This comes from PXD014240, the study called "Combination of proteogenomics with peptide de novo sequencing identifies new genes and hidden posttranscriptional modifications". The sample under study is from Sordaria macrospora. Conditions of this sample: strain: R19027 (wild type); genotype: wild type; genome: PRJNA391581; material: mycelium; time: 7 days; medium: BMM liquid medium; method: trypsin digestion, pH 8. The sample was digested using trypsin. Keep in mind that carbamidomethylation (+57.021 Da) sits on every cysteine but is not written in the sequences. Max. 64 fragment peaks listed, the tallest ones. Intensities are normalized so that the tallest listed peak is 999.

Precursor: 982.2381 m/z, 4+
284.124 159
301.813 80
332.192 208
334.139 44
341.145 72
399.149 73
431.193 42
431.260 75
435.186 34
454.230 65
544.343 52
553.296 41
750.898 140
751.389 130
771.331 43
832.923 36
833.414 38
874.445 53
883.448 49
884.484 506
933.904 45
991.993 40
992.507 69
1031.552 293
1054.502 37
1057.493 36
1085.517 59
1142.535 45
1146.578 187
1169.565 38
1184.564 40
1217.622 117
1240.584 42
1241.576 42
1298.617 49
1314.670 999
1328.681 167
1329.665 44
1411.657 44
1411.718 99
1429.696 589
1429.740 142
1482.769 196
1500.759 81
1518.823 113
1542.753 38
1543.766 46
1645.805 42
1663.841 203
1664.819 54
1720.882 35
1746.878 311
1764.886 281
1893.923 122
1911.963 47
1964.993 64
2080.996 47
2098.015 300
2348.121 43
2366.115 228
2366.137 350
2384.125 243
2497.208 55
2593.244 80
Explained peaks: 332.192 (y3), 431.260 (y4), 544.343 (y5), 884.484 (y8), 1031.552 (y9), 1146.578 (y10), 1217.622 (y11), 1314.670 (y12), 1429.696 (y13), 1542.753 (y14), 1328.681 (b13), 1429.740 (b14), 1500.759 (b15), 750.898 (b15^2+), 1663.841 (b16), 1764.886 (b17), 1911.963 (b18), 991.993 (b19^2+), 2098.015 (b20), 2384.125 (b23), 2497.208 (b24), 1411.718 (b14-H2O), 1482.769 (b15-H2O), 1645.805 (b16-H2O), 1746.878 (b17-H2O), 874.445 (b17-NH3^2+), 1893.923 (b18-H2O), 1964.993 (b19-H2O), 2080.996 (b20-NH3), 2366.137 (b23-H2O), 1240.584 (b24-NH3^2+), 284.124 (internal DPA), 334.139 (internal FAD), 341.145 (internal PNE), 399.149 (internal DPAD), 431.193 (internal PADF), 435.186 (internal TFAD), 454.230 (internal PNEL), 553.296 (internal PNELV), 1543.766 (y14 M+1)
Possible peptides:
1. KAVTYQLGHTSAATAYTFADANTIDPADFPNELVANK, probability 0.99
Modified residues: none
Monoisotopic mass: 3924.9170 Da
Cleavages seen: 18 of 36
Taxon: Sordaria macrospora
Observed mass: 3924.923 Da